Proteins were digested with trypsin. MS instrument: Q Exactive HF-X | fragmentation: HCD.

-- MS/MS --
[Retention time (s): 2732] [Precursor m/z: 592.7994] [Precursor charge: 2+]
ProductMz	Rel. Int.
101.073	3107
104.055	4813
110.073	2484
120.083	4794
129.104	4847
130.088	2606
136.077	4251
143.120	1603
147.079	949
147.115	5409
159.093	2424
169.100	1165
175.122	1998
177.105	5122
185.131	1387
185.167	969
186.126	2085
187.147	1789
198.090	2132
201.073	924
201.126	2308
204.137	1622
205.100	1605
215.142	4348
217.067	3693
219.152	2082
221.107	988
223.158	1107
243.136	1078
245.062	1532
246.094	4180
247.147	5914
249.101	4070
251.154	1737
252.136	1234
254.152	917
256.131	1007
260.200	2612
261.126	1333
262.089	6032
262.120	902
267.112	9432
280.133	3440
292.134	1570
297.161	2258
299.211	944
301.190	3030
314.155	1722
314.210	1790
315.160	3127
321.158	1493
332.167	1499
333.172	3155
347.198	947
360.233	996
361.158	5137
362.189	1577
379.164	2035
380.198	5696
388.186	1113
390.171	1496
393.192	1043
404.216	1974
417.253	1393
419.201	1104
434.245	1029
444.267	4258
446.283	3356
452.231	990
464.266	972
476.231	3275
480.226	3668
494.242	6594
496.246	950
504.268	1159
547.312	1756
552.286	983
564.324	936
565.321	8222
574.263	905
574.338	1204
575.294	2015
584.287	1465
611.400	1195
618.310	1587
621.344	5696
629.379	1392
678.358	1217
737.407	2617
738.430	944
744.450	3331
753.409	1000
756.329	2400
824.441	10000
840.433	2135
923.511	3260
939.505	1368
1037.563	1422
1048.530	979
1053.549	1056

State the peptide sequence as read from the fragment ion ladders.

Precursor m/z = 592.7994, charge = 2+, neutral mass = 1183.584 Da.

y series, read from the C-terminus, starting from water plus a proton (19.018):
y1 147.115: +128.097 = K
y2 260.200: +113.085 = L/I
y3 446.283: +186.083 = W
y4 574.338: +128.055 = Q
y5 737.407: +163.069 = Y
y6 824.441: +87.034 = S
y7 923.511: +99.070 = V
y8 1037.563: +114.052 = N
Spacing between the final y ion and MH+: 147.03 = M(+15.99)

The b-ion series, read from the N-terminus, with a start of 1.007 (one proton):
b2 262.089: +261.082 = a mass that would fit C(+57.02) + T, or M(+15.99) + N
b3 361.158: +99.069 = V

The matched peptide reads M[+15.9949]NVSYQWLK and has a calculated mass of 1183.570 Da. Caveat: nothing in these steps tells L from I.

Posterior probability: 0.99
Labelled peaks:
* 824.441 = y6
* 262.089 = b2
* 147.115 = y1
* 361.158 = b3
* 129.104 = y1-H2O
* 104.055 = imm. M
* 136.077 = imm. Y
* 446.283 = y3
* 923.511 = y7
* 101.073 = imm. Q
* 737.407 = y5
* 260.200 = y2
* 130.088 = y1-NH3
* 159.093 = imm. W
* 297.161 = b3-CH4SO
* 198.090 = b2-CH4SO
* 379.164 = internal SYQ
* 245.062 = b2-NH3
* 584.287 = prec-NH3(2+)
* 1037.563 = y8
* 574.338 = y4